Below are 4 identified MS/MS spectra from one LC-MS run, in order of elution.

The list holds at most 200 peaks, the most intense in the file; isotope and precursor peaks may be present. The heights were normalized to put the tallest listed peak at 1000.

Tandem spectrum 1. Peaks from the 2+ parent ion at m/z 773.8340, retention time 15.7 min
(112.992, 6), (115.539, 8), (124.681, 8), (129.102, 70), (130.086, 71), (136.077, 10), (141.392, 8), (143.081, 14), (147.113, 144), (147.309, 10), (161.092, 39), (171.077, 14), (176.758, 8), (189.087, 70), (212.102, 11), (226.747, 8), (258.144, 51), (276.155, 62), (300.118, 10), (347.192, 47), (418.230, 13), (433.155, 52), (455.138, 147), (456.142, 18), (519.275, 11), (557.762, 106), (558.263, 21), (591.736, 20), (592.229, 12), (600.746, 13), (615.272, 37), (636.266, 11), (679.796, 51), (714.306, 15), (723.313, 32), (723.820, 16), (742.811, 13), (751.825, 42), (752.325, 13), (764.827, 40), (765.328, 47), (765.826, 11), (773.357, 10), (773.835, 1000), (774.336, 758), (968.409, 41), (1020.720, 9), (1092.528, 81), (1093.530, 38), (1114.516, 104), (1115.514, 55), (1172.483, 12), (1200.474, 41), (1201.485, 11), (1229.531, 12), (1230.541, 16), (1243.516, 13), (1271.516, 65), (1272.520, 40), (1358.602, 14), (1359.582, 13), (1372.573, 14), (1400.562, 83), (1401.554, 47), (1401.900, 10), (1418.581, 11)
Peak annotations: 129.102 y1-H2O, 130.086 y1-NH3, 136.077 immonium Y, 143.081 AA internal, 147.113 y1, 161.092 a2, 171.077 b2-H2O, 189.087 b2, 212.102 PN internal, 258.144 y2-H2O, 276.155 y2, 300.118 b3-H2O, 347.192 y3, 418.230 y4, 455.138 b4, 456.142 b4 isotope, 519.275 y5, 615.272 y11^2, 679.796 y12^2, 714.306 y13-H2O^2, 723.313 y13^2, 723.820 y13^2 isotope, 764.827 p-H2O^2, 765.328 p-NH3^2, 765.826 p-NH3^2 isotope, 773.835 p^2, 774.336 p^2 isotope, 1092.528 y10, 1093.530 y10 isotope, 1172.483 a11, 1200.474 b11, 1201.485 b11 isotope, 1229.531 y11, 1230.541 y11 isotope, 1243.516 a12, 1271.516 b12, 1272.520 b12 isotope, 1400.562 b13, 1401.554 b13 isotope
Best candidate: TSEDPNAQYTAAEK plus a sodium ion in place of a proton (+21.982 Da), site not determined
Match confidence: good

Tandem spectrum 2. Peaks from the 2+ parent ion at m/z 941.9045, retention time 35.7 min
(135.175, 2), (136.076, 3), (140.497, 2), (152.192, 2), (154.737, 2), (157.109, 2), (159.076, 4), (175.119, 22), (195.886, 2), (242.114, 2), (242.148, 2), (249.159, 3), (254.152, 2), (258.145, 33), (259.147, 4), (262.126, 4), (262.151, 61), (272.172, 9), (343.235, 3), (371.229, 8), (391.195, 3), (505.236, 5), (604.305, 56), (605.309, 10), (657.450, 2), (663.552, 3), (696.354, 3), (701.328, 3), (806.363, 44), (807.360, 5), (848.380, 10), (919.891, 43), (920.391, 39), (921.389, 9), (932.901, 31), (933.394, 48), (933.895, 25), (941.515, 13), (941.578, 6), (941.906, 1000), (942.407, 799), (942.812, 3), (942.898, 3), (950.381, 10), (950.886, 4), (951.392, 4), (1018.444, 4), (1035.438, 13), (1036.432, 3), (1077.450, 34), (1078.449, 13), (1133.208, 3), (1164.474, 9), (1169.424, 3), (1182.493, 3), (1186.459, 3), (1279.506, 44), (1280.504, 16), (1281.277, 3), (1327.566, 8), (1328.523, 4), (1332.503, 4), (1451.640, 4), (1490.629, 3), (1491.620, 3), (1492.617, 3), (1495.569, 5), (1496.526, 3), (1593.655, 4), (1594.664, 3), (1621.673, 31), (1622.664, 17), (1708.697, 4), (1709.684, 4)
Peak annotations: 136.076 immonium Y, 157.109 y1-H2O, 159.076 b2, 175.119 y1, 258.145 b3, 259.147 b3 isotope, 262.151 y2, 343.235 a4, 371.229 b4, 391.195 y3, 505.236 y4, 604.305 y5, 605.309 y5 isotope, 701.328 y6-H2O, 806.363 y7, 807.360 y7 isotope, 848.380 b7, 932.901 p-H2O^2, 933.394 p-NH3^2, 933.895 p-NH3^2 isotope, 941.906 p^2, 942.407 p^2 isotope, 1035.438 y9, 1036.432 y9 isotope, 1077.450 b9, 1078.449 b9 isotope, 1164.474 b10, 1169.424 y10-NH3, 1186.459 y10, 1279.506 b11, 1280.504 b11 isotope, 1332.503 y11-NH3, 1492.617 b13, 1495.569 y12-NH3, 1621.673 b14, 1622.664 b14 isotope, 1708.697 b15
Best candidate: TGVIYYENDSDVNESR + a sodium ion in place of a proton (+21.982 Da) (site open)
Match confidence: good

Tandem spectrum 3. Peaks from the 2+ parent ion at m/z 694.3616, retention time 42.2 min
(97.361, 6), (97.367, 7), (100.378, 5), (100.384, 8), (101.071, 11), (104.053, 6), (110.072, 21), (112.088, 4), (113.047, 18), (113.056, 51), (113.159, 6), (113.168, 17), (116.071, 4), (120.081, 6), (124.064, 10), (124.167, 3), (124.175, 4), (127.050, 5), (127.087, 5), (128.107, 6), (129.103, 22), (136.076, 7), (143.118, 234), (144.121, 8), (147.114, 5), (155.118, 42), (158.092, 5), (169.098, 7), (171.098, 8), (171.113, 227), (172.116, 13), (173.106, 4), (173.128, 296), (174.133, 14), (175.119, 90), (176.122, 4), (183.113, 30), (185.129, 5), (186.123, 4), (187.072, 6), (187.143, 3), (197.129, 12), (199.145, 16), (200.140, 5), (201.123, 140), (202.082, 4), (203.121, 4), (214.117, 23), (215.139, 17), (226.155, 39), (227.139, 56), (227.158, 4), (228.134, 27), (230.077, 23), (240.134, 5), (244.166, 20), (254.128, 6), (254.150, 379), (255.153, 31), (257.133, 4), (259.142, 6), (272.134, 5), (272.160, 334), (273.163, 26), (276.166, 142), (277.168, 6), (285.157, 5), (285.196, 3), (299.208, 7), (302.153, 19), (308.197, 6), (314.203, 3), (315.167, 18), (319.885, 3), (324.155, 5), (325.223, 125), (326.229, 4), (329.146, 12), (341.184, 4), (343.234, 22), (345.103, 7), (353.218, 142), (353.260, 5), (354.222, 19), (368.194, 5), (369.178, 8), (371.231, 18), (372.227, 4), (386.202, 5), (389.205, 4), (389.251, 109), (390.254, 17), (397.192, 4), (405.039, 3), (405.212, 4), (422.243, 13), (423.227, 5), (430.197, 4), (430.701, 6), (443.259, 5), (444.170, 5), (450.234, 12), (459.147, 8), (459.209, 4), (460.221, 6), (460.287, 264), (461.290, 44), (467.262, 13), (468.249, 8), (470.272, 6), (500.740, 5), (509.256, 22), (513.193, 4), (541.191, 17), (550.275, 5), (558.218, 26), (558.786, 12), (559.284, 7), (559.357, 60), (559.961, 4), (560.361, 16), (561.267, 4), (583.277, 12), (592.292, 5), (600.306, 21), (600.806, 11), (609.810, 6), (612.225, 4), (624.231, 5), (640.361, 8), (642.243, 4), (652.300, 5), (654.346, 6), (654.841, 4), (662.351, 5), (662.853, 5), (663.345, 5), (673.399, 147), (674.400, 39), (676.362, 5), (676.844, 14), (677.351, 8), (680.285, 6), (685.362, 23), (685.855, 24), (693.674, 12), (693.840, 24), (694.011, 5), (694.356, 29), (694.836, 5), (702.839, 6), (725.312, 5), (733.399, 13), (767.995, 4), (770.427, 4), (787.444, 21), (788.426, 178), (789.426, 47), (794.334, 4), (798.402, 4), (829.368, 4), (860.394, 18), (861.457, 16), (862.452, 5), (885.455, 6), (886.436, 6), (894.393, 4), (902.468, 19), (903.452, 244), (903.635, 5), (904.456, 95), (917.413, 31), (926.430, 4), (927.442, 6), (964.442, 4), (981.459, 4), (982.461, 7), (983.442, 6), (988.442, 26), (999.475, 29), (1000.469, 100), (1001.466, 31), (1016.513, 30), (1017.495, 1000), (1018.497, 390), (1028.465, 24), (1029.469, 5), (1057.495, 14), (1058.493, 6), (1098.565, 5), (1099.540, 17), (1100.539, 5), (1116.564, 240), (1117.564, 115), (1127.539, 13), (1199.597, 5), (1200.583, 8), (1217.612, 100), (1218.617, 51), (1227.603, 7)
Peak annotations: 112.088 immonium R-NH3, 143.118 a2, 144.121 a2 isotope, 158.092 y1-NH3, 171.113 b2, 172.116 b2 isotope, 173.128 TV-CO internal, 174.133 TV-CO internal isotope, 175.119 y1, 176.122 y1 isotope, 183.113 TV-H2O internal, 185.129 AL internal, 186.123 VN-CO internal, 187.143 LT-CO internal, 197.129 LT-H2O internal, 201.123 TV internal, 202.082 ND-CO internal, 214.117 VN internal, 215.139 LT internal, 230.077 ND internal, 244.166 a3, 254.150 b3-H2O, 255.153 b3-H2O isotope, 259.142 y2-NH3, 272.160 b3, 273.163 b3 isotope, 276.166 y2, 277.168 y2 isotope, 285.157 NVA internal, 315.167 TVN internal, 329.146 VND internal, 343.234 a4, 345.103 NDN[Deamidated] internal, 353.218 b4-H2O, 354.222 b4-H2O isotope, 371.231 b4, 372.227 y3-NH3, 386.202 y7-NH3^2, 389.251 y3, 390.254 y3 isotope, 443.259 y4-NH3, 444.170 VNDN[Deamidated] internal, 459.147 NDN[Deamidated]N internal, 460.287 y4, 461.290 y4 isotope, 467.262 b5-H2O, 468.249 b5-NH3, 500.740 y9-NH3^2, 509.256 y9^2, 550.275 y10-NH3^2, 558.786 y10^2, 559.284 y10^2 isotope, 559.357 y5, 560.361 y5 isotope, 583.277 b6-NH3, 673.399 y6, 674.400 y6 isotope, 685.362 p-H2O^2, 685.855 p-NH3^2, 788.426 y7, 789.426 y7 isotope, 829.368 b8, 903.452 y8, 904.456 y8 isotope, 981.459 b10-H2O, 999.475 b10, 1000.469 y9-NH3, 1001.466 y9-NH3 isotope, 1017.495 y9, 1018.497 y9 isotope, 1099.540 y10-NH3, 1100.539 y10-NH3 isotope, 1116.564 y10, 1117.564 y10 isotope, 1199.597 y11-H2O, 1200.583 y11-NH3, 1217.612 y11, 1218.617 y11 isotope
Best candidate: GLTVNDN[Deamidated]NVALTR
Match confidence: firm
Error: -1.2 ppm

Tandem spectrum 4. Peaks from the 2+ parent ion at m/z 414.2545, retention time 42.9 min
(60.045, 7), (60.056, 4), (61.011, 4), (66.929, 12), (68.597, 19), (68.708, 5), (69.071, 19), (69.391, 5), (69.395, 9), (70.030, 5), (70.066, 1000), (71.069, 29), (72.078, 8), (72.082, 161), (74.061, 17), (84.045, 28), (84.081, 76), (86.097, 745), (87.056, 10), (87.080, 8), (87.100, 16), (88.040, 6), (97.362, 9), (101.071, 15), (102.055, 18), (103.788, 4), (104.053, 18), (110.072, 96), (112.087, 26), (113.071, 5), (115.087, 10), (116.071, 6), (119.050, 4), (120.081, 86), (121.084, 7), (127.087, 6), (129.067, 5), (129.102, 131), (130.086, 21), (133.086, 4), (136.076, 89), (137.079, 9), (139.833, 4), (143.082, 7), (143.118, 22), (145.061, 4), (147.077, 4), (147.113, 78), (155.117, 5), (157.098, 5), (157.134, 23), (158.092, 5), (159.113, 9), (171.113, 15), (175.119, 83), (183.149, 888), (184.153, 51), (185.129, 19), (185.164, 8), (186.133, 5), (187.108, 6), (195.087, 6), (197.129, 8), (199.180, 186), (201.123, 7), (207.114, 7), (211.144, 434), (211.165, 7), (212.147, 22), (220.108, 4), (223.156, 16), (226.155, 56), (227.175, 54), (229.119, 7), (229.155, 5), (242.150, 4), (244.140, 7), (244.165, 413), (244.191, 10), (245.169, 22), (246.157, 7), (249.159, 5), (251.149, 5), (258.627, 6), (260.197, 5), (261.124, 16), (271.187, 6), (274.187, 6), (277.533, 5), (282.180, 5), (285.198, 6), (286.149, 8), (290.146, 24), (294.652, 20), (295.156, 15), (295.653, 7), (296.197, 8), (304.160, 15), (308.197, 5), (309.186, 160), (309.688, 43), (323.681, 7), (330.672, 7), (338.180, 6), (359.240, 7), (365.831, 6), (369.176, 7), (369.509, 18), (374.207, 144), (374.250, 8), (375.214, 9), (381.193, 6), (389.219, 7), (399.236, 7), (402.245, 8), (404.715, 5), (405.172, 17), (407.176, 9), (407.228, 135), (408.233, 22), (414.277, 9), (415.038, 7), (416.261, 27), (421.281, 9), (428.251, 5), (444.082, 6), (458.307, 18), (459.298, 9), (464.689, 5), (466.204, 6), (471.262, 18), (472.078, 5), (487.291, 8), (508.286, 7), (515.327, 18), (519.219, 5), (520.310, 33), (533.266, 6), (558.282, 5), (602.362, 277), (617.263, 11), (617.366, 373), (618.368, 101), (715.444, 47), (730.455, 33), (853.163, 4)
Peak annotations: 70.066 immonium P, 71.069 immonium P isotope, 84.081 immonium K-NH3, 86.097 immonium L/I, 87.100 immonium L/I isotope, 129.102 y1-H2O, 130.086 y1-NH3, 136.076 immonium Y, 137.079 immonium Y isotope, 147.113 y1, 183.149 a2, 184.153 a2 isotope, 211.144 b2, 212.147 b2 isotope, 226.155 y2-H2O, 244.165 y2, 245.169 y2 isotope, 261.124 YP internal, 308.197 b3, 309.186 y5^2, 309.688 y5^2 isotope, 374.207 PLY internal, 375.214 PLY internal isotope, 389.219 y3-H2O, 407.228 y3, 408.233 y3 isotope, 421.281 b4, 471.262 PLYP internal, 487.291 LPLY internal, 520.310 y4, 617.366 y5, 618.368 y5 isotope, 730.455 y6
Best candidate: PLPLYPK
Match confidence: firm
Error: -1.0 ppm

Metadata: Sample from Paracoccus denitrificans SD1. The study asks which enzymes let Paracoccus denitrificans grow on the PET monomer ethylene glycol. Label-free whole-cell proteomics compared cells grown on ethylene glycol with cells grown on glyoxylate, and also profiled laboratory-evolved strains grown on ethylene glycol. Peptides were generated by digestion with trypsin. The instrument was Orbitrap Exploris 480, and the fragmentation method was HCD.